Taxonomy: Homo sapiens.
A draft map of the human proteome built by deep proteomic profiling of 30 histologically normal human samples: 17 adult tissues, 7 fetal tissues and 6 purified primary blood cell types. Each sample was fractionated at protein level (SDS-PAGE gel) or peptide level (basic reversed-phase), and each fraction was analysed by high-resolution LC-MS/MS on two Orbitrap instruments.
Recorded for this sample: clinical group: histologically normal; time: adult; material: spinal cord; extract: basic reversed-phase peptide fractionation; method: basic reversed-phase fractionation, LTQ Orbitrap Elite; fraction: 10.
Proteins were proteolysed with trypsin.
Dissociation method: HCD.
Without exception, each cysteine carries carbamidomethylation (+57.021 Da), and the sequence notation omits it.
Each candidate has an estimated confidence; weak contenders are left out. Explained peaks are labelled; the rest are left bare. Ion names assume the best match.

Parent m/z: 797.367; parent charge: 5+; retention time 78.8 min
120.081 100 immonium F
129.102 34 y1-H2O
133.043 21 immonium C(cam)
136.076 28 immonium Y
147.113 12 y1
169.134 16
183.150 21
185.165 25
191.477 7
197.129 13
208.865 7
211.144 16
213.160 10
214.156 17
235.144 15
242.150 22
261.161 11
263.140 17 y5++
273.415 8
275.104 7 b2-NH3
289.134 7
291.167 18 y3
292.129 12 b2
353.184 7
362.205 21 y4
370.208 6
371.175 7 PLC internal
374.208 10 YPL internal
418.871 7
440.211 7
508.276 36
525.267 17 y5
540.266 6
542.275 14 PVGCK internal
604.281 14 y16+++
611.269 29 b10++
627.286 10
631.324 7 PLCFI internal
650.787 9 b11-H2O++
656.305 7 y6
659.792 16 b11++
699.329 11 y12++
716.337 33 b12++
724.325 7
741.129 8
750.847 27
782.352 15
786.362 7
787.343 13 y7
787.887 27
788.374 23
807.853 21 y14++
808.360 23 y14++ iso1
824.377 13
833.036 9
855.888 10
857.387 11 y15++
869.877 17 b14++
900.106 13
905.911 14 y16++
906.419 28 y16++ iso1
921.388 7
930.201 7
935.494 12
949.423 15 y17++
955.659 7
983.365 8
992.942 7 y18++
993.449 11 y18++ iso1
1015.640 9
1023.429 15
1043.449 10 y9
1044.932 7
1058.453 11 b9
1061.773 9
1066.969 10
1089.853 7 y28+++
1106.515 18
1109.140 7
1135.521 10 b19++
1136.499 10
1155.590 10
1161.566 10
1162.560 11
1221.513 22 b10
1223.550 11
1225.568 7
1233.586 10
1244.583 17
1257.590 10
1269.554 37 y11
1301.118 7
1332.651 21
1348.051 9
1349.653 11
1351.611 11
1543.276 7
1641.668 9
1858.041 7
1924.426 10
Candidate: YQHDDGRVSYPLCFIFSSPVGCKPEQQMMYAGSK 0.99
Monoisotopic mass: 3981.7947 Da
Matched intensity: 49%
From protein: Glia maturation factor beta (GMFB, P60983)
Location: 75-108
Protein's organism: Homo sapiens
Order taken from the database: Y1-Q2, H3-G6, R7-S9, C13-F14, I15-F16, G21-C22, P24-E25, G32-S33